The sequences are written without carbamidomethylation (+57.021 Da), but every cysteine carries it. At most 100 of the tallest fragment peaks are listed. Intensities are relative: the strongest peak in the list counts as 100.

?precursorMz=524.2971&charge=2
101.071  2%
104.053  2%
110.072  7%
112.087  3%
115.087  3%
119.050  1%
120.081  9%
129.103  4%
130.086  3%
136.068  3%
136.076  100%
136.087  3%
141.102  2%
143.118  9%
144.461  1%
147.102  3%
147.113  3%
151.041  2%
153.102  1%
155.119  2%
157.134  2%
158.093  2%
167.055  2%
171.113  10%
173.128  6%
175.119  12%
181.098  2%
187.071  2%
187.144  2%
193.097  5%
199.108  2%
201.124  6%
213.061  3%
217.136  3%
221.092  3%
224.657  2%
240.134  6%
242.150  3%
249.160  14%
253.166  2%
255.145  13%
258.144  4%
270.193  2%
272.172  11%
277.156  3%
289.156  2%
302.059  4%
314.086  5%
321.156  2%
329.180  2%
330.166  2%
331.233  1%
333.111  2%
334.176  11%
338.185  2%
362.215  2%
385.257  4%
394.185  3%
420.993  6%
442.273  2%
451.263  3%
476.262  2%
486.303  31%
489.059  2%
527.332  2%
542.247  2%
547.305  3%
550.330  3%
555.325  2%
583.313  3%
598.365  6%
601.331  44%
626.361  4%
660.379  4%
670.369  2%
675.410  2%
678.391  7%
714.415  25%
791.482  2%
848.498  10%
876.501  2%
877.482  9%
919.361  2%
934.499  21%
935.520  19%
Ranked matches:
1) LGYIDTLPR | 99%
Matched intensity: 61%
Protein match: FAM194 C-terminal domain-containing protein (CHLRE_07g322550v5, A0A2K3DJ50)
Residues: 210-218
Species: Chlamydomonas reinhardtii
Neutral mass: 1046.580 Da
Residues the ladder does not order: none
Peak annotations: imm. R-NH3 112.087, imm. Y 136.076, a2 143.118, b2-H2O 153.102, y1-NH3 158.093, b2 171.113, y1 175.119, GY-CO internal 193.097, GY internal 221.092, YI-CO internal 249.160, y2-NH3 255.145, y2 272.172, YI internal 277.156, IDT internal 330.166, b3 334.176, y3 385.257, y4 486.303, y5 601.331, y6 714.415, y7 877.482, y8 934.499
Likely co-fragmented peptide: ISGIQVLYR, charge 2, m/z 524.81; its peaks: b2 201.124, b3 258.144, y2 338.185, y3 451.263, y5 678.391, y6 791.482, y7 848.498

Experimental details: In terms of species, the sample is from Chlamydomonas reinhardtii. Sample conditions: strain: 21gr (CC-1690, mt+); genotype: wild type; material: cilia. The peptides come from proteins digested with trypsin. These are HCD spectra acquired on Q Exactive HF.